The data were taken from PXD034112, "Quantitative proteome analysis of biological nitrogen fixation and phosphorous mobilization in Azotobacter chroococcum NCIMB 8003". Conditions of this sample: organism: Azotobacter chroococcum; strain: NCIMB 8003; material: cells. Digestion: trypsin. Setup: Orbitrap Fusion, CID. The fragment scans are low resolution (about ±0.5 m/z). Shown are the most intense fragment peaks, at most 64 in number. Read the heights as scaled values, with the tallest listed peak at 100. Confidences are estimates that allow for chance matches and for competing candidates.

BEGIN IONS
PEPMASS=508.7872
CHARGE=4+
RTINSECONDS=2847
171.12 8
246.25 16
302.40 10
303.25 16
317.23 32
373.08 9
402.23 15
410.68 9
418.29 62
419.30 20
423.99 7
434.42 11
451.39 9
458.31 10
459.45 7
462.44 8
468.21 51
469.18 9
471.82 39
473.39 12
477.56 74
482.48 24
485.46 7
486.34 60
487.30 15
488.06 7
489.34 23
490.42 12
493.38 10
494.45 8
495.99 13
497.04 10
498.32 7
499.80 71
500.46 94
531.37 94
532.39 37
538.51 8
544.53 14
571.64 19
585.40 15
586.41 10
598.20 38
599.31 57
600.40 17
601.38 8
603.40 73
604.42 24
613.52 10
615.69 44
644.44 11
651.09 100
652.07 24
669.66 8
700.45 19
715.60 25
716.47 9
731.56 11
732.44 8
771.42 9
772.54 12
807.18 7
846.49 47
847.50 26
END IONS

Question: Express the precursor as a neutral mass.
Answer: That works out to 2031.120 Da: (m/z − 1.00728) × 4.

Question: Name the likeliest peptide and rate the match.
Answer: LTAHVPLHFVNAENSVGVK
Probability: 0.99

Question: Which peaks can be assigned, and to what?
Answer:
mz,ion
651.09,b12(2+) or y12(2+)
477.56,b13(3+)
603.40,y6
499.80,b9-18(2+) or y10-18(2+)
615.69,b11(2+)
715.60,b13(2+)
604.42,y6 M+1
489.34,y5
303.25,y3
246.25,y2
402.23,y4
585.40,y6-18
772.54,b14(2+)
434.42,y12(3+) or b12(3+)
302.40,y6(2+)
807.18,b15-18(2+)

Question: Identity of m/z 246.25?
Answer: m/z 246.25 is labelled y2, which refers to the last 2 residues (VK), charge 1+.

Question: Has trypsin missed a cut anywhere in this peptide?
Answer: No, none.

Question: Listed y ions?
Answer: y2, y3, y4, y5 and y6.

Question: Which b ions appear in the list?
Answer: b11, b13 and b14.